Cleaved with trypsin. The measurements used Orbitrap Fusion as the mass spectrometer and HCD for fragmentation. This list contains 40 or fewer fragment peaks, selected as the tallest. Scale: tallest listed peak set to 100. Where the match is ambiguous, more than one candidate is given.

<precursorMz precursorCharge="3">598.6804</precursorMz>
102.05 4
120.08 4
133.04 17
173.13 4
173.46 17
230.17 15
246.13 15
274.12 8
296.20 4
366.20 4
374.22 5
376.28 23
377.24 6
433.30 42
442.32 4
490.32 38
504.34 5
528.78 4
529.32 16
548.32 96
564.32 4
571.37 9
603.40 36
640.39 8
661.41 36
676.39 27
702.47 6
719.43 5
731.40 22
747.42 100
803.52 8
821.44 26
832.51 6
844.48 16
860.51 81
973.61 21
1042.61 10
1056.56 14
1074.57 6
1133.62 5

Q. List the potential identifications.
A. [+229.1629]-LADFALLC[+57.0215]LDGK[+229.1629], 99%

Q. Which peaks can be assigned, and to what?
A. 747.42 b(5) | 548.32 y(3) | 860.51 b(6) | 433.30 y(2) | 661.41 y(4) | 676.39 b(4) | 821.44 y(5) | 376.28 y(1) | 133.04 imm(C(cam)) | 529.32 b(3) | 230.17 cleaved tag | 246.13 LC[+57.0215]-CO internal | 274.12 LC[+57.0215] internal | 832.51 a(6) | 719.43 a(5) | 1133.62 b(8) | 120.08 imm(F)

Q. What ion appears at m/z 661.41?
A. The peak at m/z 661.41 is assigned to y(4), which represents the last 4 residues (LDGK), charge 1+.

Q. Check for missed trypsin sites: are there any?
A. No, none.